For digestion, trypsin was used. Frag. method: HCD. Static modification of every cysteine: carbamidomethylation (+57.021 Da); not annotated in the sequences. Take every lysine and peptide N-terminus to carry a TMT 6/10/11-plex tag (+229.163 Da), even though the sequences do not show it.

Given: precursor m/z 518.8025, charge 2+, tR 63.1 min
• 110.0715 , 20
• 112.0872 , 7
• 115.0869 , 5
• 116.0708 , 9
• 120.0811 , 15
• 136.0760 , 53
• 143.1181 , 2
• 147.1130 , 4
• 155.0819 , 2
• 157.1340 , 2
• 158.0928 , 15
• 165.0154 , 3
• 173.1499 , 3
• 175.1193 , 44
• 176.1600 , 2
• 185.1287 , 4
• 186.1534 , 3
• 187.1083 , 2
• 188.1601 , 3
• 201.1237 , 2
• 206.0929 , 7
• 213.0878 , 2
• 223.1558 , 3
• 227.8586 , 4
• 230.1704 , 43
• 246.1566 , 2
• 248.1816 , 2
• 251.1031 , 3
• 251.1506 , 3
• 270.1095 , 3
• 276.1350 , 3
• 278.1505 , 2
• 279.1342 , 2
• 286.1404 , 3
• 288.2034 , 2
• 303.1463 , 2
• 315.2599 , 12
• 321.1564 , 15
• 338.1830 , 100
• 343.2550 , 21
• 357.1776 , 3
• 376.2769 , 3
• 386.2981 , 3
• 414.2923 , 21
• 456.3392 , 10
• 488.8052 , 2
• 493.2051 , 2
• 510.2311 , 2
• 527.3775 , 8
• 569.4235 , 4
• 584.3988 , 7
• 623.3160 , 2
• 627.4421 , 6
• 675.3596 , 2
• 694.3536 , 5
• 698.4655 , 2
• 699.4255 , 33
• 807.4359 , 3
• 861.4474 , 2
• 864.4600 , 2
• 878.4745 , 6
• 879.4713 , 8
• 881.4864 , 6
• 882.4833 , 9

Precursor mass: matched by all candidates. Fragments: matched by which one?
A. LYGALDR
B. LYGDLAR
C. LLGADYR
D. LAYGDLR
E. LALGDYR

E
b and y ions matched in the spectrum: 3 for A, 4 for B, 7 for C, 6 for D and 10 for E.

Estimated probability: 0.99
Identified fragments: 112.0872 = imm(R-NH3), 136.0760 = imm(Y), 157.1340 = internal-AL-CO, 158.0928 = y1-NH3, 175.1193 = y1, 185.1287 = internal-AL, 230.1704 = whole tag, 286.1404 = internal-LGD, 315.2599 = a1, 321.1564 = y2-NH3, 338.1830 = y2, 343.2550 = b1, 357.1776 = internal-ALGD, 386.2981 = a2, 414.2923 = b2, 493.2051 = y4-NH3, 510.2311 = y4, 527.3775 = b3, 584.3988 = b4, 623.3160 = y5, 694.3536 = y6, 699.4255 = b5